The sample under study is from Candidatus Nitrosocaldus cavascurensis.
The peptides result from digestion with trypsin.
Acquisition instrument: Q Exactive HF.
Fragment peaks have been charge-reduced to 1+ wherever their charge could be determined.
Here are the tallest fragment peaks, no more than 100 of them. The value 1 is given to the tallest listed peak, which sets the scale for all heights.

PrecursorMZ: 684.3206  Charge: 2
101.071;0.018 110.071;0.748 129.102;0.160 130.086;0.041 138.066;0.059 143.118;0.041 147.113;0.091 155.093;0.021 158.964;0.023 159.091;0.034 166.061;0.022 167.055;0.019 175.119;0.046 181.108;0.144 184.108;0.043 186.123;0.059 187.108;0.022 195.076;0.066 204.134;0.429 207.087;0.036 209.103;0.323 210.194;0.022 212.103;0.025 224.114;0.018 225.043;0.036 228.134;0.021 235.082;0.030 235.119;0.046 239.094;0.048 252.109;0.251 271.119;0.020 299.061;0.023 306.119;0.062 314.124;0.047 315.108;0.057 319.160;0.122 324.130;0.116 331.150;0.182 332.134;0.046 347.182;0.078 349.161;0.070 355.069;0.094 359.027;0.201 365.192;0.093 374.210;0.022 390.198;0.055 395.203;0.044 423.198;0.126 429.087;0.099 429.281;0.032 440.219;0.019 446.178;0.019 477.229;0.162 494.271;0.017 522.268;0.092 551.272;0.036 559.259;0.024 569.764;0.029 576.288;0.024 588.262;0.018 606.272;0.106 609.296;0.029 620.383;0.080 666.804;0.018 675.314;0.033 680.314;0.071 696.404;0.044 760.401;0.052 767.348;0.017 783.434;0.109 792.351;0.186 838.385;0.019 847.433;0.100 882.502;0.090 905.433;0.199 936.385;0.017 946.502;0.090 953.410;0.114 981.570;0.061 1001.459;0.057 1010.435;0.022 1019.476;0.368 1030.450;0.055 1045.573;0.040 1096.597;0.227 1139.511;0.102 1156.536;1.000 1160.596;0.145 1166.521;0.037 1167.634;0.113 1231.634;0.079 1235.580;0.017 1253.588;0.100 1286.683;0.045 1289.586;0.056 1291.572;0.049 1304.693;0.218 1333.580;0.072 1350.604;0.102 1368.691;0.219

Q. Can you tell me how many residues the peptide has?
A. It contains 12 residues.

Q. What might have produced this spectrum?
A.
#1 NPHNLWESADGK [high]

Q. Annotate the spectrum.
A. 147.11 (y1+); 204.13 (y2+); 319.16 (y3+); 390.20 (y4+); 477.23 (y5+); 606.27 (y6+); 792.35 (y7+); 905.43 (y8+); 1019.48 (y9+); 1156.54 (y10+); 1253.59 (y11+); 212.10 (b2+); 349.16 (b3+); 576.29 (b5+); 129.10 (y1-H2O+); 130.09 (y1-NH3+); 186.12 (y2-H2O+); 187.11 (y2-NH3+); 588.26 (y6-H2O+); 1001.46 (y9-H2O+); 1139.51 (y10-NH3+); 569.76 (y10-H2O++); 1235.58 (y11-H2O+); 195.08 (b2-NH3+); 331.15 (b3-H2O+); 332.13 (b3-NH3+); 446.18 (b4-NH3+); 559.26 (b5-NH3+); 184.11 (a2+); 675.31 (p-H2O++); 224.11 (int HN-CO); 228.13 (int NL); 235.12 (int PH); 252.11 (int HN); 365.19 (int HNL); 551.27 (int HNLW); 110.07 (immonium H); 159.09 (immonium W)

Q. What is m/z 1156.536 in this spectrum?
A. m/z: 1156.536 | Ion: y10+ | Description: the last 10 residues (HNLWESADGK), charge 1+

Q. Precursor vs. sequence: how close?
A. The theoretical m/z is 684.3206, which gives an error of +0.1 ppm.